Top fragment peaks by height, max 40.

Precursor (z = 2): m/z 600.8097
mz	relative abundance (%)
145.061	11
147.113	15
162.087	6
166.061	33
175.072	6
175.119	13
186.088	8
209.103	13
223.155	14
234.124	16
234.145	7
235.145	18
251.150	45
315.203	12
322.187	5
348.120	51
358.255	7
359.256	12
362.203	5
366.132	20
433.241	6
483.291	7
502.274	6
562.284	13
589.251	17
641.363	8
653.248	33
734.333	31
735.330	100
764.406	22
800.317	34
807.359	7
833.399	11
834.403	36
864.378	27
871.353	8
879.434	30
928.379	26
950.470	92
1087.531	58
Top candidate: IHADYVNAAAR
Confidence in the match: very strong, 99%
Mods: none | Bonds covered: 6 of 10 | Protein match: Clustered mitochondria protein homolog (clu-1, P34466) | Protein's organism: Caenorhabditis elegans | Residues whose order the peaks leave open: Y5-V6, N7-A10
Fragment assignments: y(1) (175.119) | a(2) (223.155) | b(2) (251.150) | b(3) (322.187) | y(5) (502.274) | y(7) (764.406) | y(8) (879.434) | y(9) (950.470) | y(10) (1087.531)

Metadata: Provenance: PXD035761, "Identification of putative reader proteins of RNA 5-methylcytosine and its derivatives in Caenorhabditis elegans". The sample material stems from Caenorhabditis elegans. Sample conditions: material: whole worm lysate, RNA bait pulldown; time: gravid adult; medium: NGM plates with E. coli HB101. Digestion: trypsin. Instrument | Q Exactive. Multiply charged fragments may be listed at their singly charged m/z, since the data were charge-deconvoluted.